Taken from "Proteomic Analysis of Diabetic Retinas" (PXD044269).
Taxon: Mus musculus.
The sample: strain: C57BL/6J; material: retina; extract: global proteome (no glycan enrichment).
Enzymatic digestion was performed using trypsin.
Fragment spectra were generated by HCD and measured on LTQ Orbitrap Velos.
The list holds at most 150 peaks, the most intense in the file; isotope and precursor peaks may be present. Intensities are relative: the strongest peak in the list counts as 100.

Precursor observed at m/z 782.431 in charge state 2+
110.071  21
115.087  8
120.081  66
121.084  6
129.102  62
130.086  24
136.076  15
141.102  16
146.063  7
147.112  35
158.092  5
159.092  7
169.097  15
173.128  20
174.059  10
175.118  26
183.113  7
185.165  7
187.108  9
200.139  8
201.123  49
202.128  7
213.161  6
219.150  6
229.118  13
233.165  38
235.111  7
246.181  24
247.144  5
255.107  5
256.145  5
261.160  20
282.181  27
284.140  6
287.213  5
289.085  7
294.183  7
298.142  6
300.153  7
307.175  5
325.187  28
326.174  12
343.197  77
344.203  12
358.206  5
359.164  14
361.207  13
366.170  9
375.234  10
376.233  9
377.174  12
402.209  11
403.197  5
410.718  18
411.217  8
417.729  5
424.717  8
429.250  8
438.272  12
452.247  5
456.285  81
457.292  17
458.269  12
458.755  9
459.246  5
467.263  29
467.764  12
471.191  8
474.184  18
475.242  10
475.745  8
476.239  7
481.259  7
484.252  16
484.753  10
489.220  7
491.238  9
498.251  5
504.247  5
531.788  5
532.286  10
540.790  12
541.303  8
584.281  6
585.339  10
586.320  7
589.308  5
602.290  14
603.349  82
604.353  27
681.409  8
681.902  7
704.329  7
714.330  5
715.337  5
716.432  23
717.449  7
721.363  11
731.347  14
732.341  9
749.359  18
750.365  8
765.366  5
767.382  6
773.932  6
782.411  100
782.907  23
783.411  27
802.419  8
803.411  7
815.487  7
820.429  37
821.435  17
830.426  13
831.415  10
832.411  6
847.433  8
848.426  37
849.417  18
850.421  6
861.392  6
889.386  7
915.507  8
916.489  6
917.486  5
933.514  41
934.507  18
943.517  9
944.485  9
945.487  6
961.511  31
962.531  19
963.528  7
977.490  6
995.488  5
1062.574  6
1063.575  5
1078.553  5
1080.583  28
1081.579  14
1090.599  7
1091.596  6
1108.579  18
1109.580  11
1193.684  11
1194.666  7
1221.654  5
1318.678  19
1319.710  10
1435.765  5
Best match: SDRDKFVIFLD(-18.01)VK
ID confidence: 90%
Alternative assignments: none in contention
Modifications: dehydration on D11 | Monoisotopic mass: 1562.8457 Da | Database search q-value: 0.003 | Organism: Mus musculus | Precursor neutral mass: 1562.847 Da | Order not fixed by the main ion series: S1-D2, D4-K5
Assigned peaks: 147.112 y1, 246.181 y2, 343.197 y3, 456.285 y4, 603.349 y5, 716.432 y6, 681.409 y11^2, 359.164 b3, 602.290 b5, 749.359 b6, 848.426 b7, 424.717 b7^2, 961.511 b8, 481.259 b8^2, 1108.579 b9, 1221.654 b10, 1318.678 b11, 129.102 y1-H2O, 130.086 y1-NH3, 325.187 y3-H2O, 326.174 y3-NH3, 438.272 y4-H2O, 585.339 y5-H2O, 586.320 y5-NH3, 584.281 b5-H2O, 731.347 b6-H2O, 732.341 b6-NH3, 830.426 b7-H2O, 944.485 b8-NH3, 721.363 a6, 820.429 a7, 933.514 a8, 1080.583 a9, 185.165 internal VI-CO, 213.161 internal VI, 219.150 internal FV-CO, 233.165 internal IF-CO, 247.144 internal FV, 261.160 internal IF, 120.081 imm. F, 121.084 imm. F+i, 344.203 y3+i, 457.292 y4+i, 604.353 y5+i, 750.365 b6+i, 821.435 a7+i, 945.487 b8-NH3+i, 1081.579 a9+i, 1109.580 b9+i